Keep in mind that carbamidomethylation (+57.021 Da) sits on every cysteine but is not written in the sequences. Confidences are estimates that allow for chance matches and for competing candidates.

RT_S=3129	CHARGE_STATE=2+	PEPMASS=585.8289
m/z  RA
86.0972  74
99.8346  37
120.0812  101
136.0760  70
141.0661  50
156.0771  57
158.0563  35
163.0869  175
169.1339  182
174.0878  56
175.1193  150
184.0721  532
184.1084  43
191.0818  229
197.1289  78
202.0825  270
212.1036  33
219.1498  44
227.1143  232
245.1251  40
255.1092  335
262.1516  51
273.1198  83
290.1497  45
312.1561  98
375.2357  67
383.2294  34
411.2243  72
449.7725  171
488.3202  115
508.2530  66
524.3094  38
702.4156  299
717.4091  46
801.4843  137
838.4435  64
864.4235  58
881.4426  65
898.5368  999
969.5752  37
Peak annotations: 175.1193: y1, 262.1516: y2, 375.2357: y3, 488.3202: y4, 702.4156: y6, 801.4843: y7, 898.5368: y8, 449.7725: y8++, 969.5752: y9, 202.0825: b2, 273.1198: b3, 184.0721: b2-H2O, 255.1092: b3-H2O, 174.0878: a2, 245.1251: a3, 169.1339: internal-PV-CO, 197.1289: internal-PV, 312.1561: internal-PVD, 411.2243: internal-PVDV, 524.3094: internal-PVDVI, 86.0972: L/I immonium
Rank 1: (carb)-GTAPVDVILSR (confidence 85%)
PTMs: carbamylation on the N-terminus | Formula: C50H87N15O17 | Theoretical neutral mass: 1169.6404 Da | Intensity explained: 72% | Bond coverage: 8 of 10 | Organism: Candidatus Nitrospira

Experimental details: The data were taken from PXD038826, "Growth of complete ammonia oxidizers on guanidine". The material is from Candidatus Nitrospira inopinata. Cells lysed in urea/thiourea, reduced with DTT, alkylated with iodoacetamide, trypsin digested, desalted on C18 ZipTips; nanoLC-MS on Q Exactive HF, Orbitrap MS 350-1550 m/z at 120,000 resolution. Enzymatic digestion was performed using trypsin. Fragmentation by HCD; spectra measured on Q Exactive HF.